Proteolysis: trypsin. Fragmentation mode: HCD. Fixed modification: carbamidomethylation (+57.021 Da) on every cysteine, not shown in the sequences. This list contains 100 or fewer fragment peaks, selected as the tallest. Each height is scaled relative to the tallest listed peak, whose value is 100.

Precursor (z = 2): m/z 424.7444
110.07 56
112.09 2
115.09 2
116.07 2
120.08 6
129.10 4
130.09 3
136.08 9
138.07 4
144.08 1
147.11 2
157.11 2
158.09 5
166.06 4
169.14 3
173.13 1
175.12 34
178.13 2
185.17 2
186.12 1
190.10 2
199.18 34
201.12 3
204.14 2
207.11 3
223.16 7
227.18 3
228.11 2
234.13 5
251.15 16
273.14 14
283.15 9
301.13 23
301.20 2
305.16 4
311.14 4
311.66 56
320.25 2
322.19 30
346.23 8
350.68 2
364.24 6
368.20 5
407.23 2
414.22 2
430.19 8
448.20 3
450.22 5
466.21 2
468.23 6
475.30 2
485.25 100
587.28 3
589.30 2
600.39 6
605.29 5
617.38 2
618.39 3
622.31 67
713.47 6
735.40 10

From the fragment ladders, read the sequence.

The neutral mass is 847.474 Da for the 2+ precursor at m/z 424.7444.

y ions: C-terminus first, starting mass water plus a proton (19.018):
y1 175.12: +156.10 = R
y2 322.19: +147.07 = F
y3 485.25: +163.06 = Y
y4 622.31: +137.06 = H
y5 735.40: +113.09 = L/I
Beyond the last y ion, up to the whole peptide (MH+): 113.08 = L/I

Starting from a proton (1.007), the b series reads from the N-terminus:
b2 227.18: +226.17 = tentatively L/I + L/I
b3 364.24: +137.06 = H
(MH+ - H2O) less the final b ion: 466.23 = a stretch that the mass alone does not identify

Calculated mass 847.470 Da; matched peptide LLHYFR. Telling L from I takes more than these masses.

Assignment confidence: 0.98
Matched peaks: y1 (175.12); y2 (322.19); y3 (485.25); y4 (622.31); y4(2+) (311.66); y5 (735.40); y5(2+) (368.20); b2 (227.18); b3 (364.24); y1-18 (157.11); y1-17 (158.09); y2-17 (305.16); y3-17 (468.23); y4-17 (605.29); b3-18 (346.23); a2 (199.18); internal-LH-28 (223.16); internal-LH (251.15); internal-HY-28 (273.14); internal-YF-28 (283.15); internal-HY (301.13); internal-YF (311.14); internal-LHY (414.22); internal-HYF (448.20); immonium H (110.07); immonium R-17 (112.09); immonium F (120.08); immonium Y (136.08)